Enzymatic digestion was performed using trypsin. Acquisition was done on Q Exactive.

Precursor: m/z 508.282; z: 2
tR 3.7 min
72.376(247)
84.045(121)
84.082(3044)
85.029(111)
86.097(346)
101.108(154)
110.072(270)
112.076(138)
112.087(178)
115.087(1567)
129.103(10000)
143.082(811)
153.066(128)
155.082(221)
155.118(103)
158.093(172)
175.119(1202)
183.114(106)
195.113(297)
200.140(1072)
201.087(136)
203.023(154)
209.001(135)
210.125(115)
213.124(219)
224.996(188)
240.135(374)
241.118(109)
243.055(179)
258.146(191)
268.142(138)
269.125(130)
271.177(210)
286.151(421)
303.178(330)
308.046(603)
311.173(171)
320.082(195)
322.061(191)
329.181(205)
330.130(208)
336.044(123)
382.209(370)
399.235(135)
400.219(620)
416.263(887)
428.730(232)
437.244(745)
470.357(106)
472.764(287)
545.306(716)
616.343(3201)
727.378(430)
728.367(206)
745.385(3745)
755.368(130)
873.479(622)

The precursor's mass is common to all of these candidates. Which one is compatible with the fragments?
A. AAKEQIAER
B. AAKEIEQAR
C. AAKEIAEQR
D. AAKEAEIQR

D

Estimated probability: 99%
Labelled peaks:
- imm. E-H2O, 84.045
- imm. K-NH3, 84.082
- imm. L/I, 86.097
- imm. K, 101.108
- imm. R-NH3, 112.087
- a2, 115.087
- b2, 143.082
- y1-NH3, 158.093
- y1, 175.119
- internal AK, 200.140
- internal EA, 201.087
- internal KE-H2O, 240.135
- internal KE, 258.146
- b3, 271.177
- y2-NH3, 286.151
- y2, 303.178
- internal AKE-H2O, 311.173
- internal AKE, 329.181
- internal EAE, 330.130
- b4-H2O, 382.209
- y3-NH3, 399.235
- b4, 400.219
- y3, 416.263
- y7-NH3++, 428.730
- y7++, 437.244
- y8++, 472.764
- y4, 545.306
- y5, 616.343
- y6-H2O, 727.378
- y6, 745.385
- y7, 873.479